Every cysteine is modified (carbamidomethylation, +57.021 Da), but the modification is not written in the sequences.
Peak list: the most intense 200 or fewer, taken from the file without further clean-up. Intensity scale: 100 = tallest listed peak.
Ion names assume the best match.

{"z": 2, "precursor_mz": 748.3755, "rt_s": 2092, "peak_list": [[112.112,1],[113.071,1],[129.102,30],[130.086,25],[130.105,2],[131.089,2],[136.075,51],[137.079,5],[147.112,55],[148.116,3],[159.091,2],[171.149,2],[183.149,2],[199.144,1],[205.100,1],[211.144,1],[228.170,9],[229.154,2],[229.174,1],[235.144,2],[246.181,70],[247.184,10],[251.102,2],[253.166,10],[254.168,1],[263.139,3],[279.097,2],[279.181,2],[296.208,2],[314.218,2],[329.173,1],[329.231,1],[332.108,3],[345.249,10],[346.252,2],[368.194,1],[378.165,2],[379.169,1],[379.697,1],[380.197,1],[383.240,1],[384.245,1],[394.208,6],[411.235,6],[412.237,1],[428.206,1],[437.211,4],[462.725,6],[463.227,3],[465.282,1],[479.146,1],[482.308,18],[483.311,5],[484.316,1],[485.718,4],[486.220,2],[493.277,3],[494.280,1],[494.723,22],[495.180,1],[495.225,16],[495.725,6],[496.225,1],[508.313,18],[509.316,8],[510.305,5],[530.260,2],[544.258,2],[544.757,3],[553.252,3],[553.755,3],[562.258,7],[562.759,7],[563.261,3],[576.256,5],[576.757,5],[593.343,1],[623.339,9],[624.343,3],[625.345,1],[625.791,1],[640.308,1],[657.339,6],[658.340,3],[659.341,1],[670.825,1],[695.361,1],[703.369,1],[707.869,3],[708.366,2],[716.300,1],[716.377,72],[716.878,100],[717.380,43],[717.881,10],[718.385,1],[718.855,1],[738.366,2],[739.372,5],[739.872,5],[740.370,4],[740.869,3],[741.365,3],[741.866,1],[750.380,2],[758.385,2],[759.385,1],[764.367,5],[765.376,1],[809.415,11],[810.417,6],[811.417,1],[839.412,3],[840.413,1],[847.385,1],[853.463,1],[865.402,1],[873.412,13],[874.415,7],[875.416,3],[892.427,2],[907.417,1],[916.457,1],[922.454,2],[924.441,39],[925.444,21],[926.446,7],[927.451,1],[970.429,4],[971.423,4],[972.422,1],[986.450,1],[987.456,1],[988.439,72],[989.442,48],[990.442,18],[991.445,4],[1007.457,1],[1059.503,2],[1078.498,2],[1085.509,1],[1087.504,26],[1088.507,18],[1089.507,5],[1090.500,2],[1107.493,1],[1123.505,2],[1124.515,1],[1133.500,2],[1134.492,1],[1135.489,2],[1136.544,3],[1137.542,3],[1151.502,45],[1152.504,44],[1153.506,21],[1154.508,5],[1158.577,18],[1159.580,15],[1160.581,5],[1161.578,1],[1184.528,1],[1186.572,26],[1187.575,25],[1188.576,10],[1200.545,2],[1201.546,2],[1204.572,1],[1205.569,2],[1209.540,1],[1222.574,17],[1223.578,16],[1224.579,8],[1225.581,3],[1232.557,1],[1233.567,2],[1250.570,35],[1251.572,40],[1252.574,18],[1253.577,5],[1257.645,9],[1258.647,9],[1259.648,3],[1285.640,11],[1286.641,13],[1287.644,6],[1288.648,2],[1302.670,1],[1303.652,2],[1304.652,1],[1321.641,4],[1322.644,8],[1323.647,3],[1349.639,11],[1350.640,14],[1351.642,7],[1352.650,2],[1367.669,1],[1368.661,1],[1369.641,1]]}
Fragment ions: 147.112 y1, 246.181 y2, 345.249 y3, 508.313 y4, 623.339 y5, 738.366 y6, 839.412 y7, 986.450 y8, 1085.509 y9, 1200.545 y10, 296.208 b2, 411.235 b3, 510.305 b4, 657.339 b5, 758.385 b6, 379.697 b6^2, 873.412 b7, 437.211 b7^2, 988.439 b8, 494.723 b8^2, 1151.502 b9, 576.256 b9^2, 1250.570 b10, 625.791 b10^2, 1349.639 b11, 129.102 y1-H2O, 130.086 y1-NH3, 228.170 y2-H2O, 229.154 y2-NH3, 922.454 y8-CH4SO, 1136.544 y10-CH4SO, 279.181 b2-NH3, 394.208 b3-NH3, 493.277 b4-NH3, 593.343 b5-CH4SO, 640.308 b5-NH3, 809.415 b7-CH4SO, 428.206 b7-H2O^2, 924.441 b8-CH4SO, 970.429 b8-H2O, 485.718 b8-H2O^2, 1087.504 b9-CH4SO, 1133.500 b9-H2O, 1186.572 b10-CH4SO, 1232.557 b10-H2O, 1285.640 b11-CH4SO, 112.112 a1, 383.240 a3, 482.308 a4, 1123.505 a9, 1222.574 a10, 1321.641 a11, 716.377 prec-CH4SO^2, 739.372 prec-H2O^2, 171.149 VV-CO internal, 199.144 VV internal, 235.144 YV-CO internal, 251.102 DY-CO internal, 263.139 YV internal, 279.097 DY internal, 332.108 TDD internal, 378.165 DYV internal, 479.146 M(ox)TDD internal, 136.075 immonium Y, 130.105 y1-H2O+i, 131.089 y1-NH3+i, 137.079 immonium Y+i, 148.116 y1+i, 229.174 y2-H2O+i, 247.184 y2+i, 346.252 y3+i, 379.169 DYV internal+i, 412.237 b3+i, 483.311 a4+i, 484.316 a4+2i, 486.220 b8-H2O^2+i, 494.280 b4-NH3+i, 495.225 b8^2+i, 495.725 b8^2+2i, 496.225 b8^2+3i, 509.316 y4+i, 576.757 b9^2+i, 624.343 y5+i, 625.345 y5+2i, 658.340 b5+i, 659.341 b5+2i, 716.878 prec-CH4SO^2+i, 717.380 prec-CH4SO^2+2i, 717.881 prec-CH4SO^2+3i, 739.872 prec-H2O^2+i, 740.370 prec-H2O^2+2i, 740.869 prec-H2O^2+3i, 759.385 b6+i, 810.417 b7-CH4SO+i, 811.417 b7-CH4SO+2i, 840.413 y7+i, 874.415 b7+i, 875.416 b7+2i, 925.444 b8-CH4SO+i, 926.446 b8-CH4SO+2i, 927.451 b8-CH4SO+3i, 987.456 y8+i, 989.442 b8+i, 990.442 b8+2i, 991.445 b8+3i, 1088.507 b9-CH4SO+i, 1089.507 b9-CH4SO+2i, 1124.515 a9+i, 1137.542 y10-CH4SO+i, 1152.504 b9+i, 1153.506 b9+2i, 1154.508 b9+3i, 1187.575 b10-CH4SO+i, 1188.576 b10-CH4SO+2i, 1201.546 y10+i, 1223.578 a10+i, 1224.579 a10+2i, 1225.581 a10+3i, 1251.572 b10+i, 1252.574 b10+2i, 1253.577 b10+3i, 1286.641 b11-CH4SO+i, 1287.644 b11-CH4SO+2i, 1288.648 b11-CH4SO+3i, 1350.640 b11+i, 1351.642 b11+2i, 1352.650 b11+3i
Peptide call: (+26)-IRDVM(ox)TDDYVVK (80%)
Neutral mass: 1494.736 Da

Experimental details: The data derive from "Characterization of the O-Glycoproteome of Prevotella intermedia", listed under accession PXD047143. Sample source (organism): Prevotella intermedia ATCC 25611 = DSM 20706. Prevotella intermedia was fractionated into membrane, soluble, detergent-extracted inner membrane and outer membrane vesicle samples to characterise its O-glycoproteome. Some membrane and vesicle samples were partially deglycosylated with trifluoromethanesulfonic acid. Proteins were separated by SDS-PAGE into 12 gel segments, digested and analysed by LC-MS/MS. Conditions of this sample: strain: ATCC 25611. The proteins were cleaved with trypsin. These spectra were measured on Orbitrap Fusion Lumos.